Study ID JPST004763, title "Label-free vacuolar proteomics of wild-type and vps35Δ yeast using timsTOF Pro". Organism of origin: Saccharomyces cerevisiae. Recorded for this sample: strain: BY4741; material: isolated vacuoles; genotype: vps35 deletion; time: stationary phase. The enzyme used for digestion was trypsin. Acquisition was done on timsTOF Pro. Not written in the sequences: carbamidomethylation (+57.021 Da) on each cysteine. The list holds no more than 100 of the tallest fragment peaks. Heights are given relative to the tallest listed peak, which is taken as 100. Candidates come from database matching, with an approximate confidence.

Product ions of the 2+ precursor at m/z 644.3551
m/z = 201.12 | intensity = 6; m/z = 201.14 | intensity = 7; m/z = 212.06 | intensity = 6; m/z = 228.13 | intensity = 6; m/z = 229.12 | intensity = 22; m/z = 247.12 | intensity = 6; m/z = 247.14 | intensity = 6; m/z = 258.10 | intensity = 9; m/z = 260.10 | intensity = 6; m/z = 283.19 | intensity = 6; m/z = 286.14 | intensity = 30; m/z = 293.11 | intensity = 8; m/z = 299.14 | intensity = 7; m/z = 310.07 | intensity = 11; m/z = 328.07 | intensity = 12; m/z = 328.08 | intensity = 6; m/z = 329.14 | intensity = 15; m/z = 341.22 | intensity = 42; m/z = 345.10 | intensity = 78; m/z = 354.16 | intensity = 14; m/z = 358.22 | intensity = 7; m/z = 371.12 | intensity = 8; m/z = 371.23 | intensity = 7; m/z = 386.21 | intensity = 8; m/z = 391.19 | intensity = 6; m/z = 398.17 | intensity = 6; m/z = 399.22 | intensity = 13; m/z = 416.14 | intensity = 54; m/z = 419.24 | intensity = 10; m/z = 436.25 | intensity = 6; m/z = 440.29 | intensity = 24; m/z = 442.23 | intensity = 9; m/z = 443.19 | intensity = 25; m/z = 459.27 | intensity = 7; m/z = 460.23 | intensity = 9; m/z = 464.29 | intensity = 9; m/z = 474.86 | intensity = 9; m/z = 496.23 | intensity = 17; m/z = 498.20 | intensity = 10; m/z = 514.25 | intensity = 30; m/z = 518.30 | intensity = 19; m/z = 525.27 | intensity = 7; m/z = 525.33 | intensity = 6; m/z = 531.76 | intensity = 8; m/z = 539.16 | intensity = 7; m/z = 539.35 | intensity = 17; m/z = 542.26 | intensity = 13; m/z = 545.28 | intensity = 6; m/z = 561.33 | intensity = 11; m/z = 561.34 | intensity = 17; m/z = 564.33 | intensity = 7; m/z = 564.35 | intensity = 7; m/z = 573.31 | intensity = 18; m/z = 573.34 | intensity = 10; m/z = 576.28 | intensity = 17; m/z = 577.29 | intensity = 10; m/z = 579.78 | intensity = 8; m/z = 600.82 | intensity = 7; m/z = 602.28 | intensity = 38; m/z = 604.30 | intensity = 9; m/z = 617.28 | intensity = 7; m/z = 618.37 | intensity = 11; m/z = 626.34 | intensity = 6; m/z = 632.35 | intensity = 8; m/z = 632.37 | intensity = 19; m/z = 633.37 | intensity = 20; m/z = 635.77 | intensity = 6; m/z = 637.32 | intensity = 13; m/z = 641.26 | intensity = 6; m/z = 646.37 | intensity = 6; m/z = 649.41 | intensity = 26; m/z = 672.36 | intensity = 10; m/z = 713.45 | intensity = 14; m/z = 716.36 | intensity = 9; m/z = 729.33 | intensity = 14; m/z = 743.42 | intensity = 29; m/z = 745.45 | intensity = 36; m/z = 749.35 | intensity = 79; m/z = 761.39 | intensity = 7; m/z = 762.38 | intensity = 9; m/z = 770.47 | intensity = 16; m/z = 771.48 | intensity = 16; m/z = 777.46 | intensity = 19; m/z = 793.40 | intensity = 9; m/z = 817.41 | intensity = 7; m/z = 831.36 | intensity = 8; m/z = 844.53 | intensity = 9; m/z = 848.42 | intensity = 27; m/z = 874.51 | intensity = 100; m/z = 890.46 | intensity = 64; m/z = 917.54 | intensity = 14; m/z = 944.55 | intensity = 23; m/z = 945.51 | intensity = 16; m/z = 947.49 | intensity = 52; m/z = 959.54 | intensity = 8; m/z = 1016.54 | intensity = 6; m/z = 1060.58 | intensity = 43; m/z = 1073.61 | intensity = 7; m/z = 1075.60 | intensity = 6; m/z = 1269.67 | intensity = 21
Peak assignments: 386.21 y3+ | 602.28 y5+ | 749.35 y6+ | 848.42 y7+ | 947.49 y8+ | 1060.58 y9+ | 228.13 b2+ | 341.22 b3+ | 440.29 b4+ | 539.35 b5+ | 1016.54 b9+
Top candidate: NIIVVFSENPR
Estimated confidence: 99%
Chemical formula: C58H94N16O17; Mass error: -2.0 ppm; Cleavages seen: 7 of 10; Organism: Saccharomyces cerevisiae; Observed mass: 1286.696 Da; Residues whose order the peaks leave open: N1-I2, S7-E8, P10-R11